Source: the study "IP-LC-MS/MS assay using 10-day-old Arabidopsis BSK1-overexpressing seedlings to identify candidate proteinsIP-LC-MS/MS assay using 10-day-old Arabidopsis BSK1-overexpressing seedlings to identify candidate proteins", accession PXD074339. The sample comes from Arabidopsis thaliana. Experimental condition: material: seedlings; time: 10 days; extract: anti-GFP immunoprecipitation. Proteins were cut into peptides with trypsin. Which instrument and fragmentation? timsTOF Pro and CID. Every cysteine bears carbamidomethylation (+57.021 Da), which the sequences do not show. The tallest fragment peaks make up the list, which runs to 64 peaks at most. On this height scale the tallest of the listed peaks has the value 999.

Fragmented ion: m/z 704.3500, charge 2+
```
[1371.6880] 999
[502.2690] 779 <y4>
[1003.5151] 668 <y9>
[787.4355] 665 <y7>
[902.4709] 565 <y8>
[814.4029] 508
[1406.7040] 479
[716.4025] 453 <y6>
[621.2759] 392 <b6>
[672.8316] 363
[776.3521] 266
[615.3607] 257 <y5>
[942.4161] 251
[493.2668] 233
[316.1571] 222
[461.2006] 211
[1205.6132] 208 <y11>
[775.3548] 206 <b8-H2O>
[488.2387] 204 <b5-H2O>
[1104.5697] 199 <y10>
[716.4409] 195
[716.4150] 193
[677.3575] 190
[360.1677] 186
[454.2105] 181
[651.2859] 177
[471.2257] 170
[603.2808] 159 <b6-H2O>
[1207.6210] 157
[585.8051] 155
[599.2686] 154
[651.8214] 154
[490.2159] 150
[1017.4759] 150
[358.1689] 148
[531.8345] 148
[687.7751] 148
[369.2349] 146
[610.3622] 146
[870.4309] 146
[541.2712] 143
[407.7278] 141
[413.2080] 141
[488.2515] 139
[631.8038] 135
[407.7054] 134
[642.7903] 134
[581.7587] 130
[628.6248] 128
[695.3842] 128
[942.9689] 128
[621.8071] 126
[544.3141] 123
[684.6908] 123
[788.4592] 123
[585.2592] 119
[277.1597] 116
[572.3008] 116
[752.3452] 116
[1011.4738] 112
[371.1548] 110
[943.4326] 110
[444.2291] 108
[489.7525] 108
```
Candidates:
  TTTTTDATLPTER - 0.99
Modifications: none
Chemical formula: C57H98N16O25
Precursor mass error: -2.5 ppm
Cleavages seen: 8 of 12
Observed mass: 1406.685 Da